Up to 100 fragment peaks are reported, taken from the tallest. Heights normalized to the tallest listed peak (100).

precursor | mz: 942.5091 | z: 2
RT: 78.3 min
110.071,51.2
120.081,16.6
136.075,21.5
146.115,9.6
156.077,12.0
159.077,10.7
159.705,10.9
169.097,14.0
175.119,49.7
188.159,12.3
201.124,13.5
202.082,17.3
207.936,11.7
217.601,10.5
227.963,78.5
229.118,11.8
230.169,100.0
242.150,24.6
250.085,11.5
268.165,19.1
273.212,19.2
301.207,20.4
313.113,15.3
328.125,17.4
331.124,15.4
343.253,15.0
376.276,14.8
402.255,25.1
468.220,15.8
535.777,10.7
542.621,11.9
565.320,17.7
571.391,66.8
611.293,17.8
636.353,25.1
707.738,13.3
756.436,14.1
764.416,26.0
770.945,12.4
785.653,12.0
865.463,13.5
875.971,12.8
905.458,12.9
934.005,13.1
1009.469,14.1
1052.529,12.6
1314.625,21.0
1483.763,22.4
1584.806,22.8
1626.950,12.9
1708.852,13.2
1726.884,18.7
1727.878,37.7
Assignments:
175.119: y1 +R
571.391: y5
301.207: b1 +[TMT6plex]-A
402.255: b2 +T
565.320: b3 +Y
636.353: b4 +A
764.416: b5 +Q
865.463: b6 +T
905.458: b7-NH3
273.212: a1
934.005: parent-NH3^2
120.081: imm. F
136.075: imm. Y
230.169: cleaved tag
Candidates, best first:
- [TMT6plex]-ATYAQTGEFDLGLIR | 99%
Modified residues: a TMT 6/10/11-plex tag on the N-terminus | Calculated mass: 1882.9992 Da | Explained intensity: 38% | Cleavages seen: 8 of 14 | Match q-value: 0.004 | Source protein: Jing interacting gene regulatory 1, isoform A (jigr1, Q9VBP5) | Residues: 21-35

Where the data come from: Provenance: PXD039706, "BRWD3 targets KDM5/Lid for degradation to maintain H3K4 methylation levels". Sample organism: Drosophila melanogaster. Recorded for this sample: material: embryos; time: 18-24 h after egg laying; extract: anti-HA immunoprecipitation; mixed conditions: BRWD3-HA IP and Oregon-R control IP, 3 replicates each. Peptides were produced with trypsin as the protease. How were the spectra acquired? On Orbitrap Fusion, using HCD.